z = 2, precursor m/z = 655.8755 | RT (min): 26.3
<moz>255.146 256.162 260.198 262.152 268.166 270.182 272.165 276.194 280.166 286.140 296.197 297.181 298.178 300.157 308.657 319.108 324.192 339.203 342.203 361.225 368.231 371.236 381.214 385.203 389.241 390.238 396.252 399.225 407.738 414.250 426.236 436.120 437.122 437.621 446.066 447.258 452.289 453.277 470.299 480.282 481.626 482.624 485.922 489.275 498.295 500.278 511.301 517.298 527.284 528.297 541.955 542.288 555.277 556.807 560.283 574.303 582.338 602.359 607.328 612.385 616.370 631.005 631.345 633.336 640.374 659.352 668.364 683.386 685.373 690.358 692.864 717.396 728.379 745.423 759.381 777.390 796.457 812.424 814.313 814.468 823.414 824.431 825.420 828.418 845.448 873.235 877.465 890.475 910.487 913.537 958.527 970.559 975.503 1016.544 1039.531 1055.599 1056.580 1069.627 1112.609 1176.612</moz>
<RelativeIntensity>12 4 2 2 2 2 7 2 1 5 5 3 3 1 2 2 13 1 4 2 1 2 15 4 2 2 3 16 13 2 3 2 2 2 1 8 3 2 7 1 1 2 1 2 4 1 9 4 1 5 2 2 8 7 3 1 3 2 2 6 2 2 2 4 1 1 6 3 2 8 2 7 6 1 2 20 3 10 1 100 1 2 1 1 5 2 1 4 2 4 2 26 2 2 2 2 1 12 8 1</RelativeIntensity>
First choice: VVGPLQDLQVSR
Estimated confidence: 0.90
Mods: none | Elemental formula: C57H99N17O18 | Error: +0.8 ppm | Bond coverage: 9 of 11 | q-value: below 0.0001 | Protein: Uncharacterized protein (MXAN_1612, Q1DBV9) | Measured neutral mass: 1309.736 Da | Order taken from the database: S11-R12
Fragment ions:
| m/z | ion |
|---|---|
| 262.152 | y2 |
| 361.225 | y3 |
| 489.275 | y4 |
| 602.359 | y5 |
| 717.396 | y6 |
| 845.448 | y7 |
| 958.527 | y8 |
| 1055.599 | y9 |
| 528.297 | y9 2+ |
| 1112.609 | y10 |
| 556.807 | y10 2+ |
| 256.162 | b3 |
| 828.418 | y7-NH3 |
Probably mixed in: RGQGPETTIVHHAAPAPVAASVGVEYTAPAAPR/5 at m/z 656.55, with y4 414.250, y5 511.301, y6 582.338, y7 683.386, b11 1176.612

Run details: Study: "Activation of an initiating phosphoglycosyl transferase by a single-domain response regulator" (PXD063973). Origin (species): Myxococcus xanthus DK 1622. Recorded for this sample: strain: DK1622 background; material: cells. Digestion: trypsin. MS/MS on Orbitrap Exploris 480, fragmentation by HCD.